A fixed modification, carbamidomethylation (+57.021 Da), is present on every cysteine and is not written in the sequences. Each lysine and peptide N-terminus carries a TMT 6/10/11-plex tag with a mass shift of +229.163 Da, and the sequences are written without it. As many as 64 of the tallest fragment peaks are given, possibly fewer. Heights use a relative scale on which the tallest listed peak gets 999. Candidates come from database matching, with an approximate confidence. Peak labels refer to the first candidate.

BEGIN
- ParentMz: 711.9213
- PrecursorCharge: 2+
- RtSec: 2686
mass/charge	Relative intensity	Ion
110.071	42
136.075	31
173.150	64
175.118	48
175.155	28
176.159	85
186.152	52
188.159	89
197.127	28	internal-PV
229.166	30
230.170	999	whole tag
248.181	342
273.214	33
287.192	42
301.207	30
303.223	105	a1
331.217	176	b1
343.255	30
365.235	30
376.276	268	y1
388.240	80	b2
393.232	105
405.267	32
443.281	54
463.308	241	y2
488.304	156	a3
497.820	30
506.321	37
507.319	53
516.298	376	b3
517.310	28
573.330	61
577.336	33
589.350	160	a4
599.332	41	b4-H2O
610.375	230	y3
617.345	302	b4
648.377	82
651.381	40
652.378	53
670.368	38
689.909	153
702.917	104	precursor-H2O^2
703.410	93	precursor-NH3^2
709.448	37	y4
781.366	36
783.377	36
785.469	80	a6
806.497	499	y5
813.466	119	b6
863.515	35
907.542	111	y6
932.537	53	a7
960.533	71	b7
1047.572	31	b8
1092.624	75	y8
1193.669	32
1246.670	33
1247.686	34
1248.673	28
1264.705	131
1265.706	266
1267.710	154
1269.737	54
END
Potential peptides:
1. TGQTPVFSK - high, 99%
Mods: only the fixed ones
Formula: C59[13C]8H109N13[15N]2O18
Error: -0.3 ppm
Explained intensity: 63%
Cleavages seen: 8 of 8
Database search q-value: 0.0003
From protein: Large ribosomal subunit protein uL5 (RPL11, P62913)
Protein positions: 44-52
Protein's organism: Homo sapiens
Neutral mass: 1421.828 Da
Specificity: one end was not made by the enzyme
Order not fixed by the main ion series: none

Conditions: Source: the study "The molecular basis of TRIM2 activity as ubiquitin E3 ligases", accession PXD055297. The study's record names Homo sapiens and Mus musculus. Experimental condition: method: TMT isobaric labelling, high pH reversed-phase fractionation, nanoLC-MS/MS DDA; fraction: fraction 3. The protease used was trypsin. The data were collected using HCD fragmentation.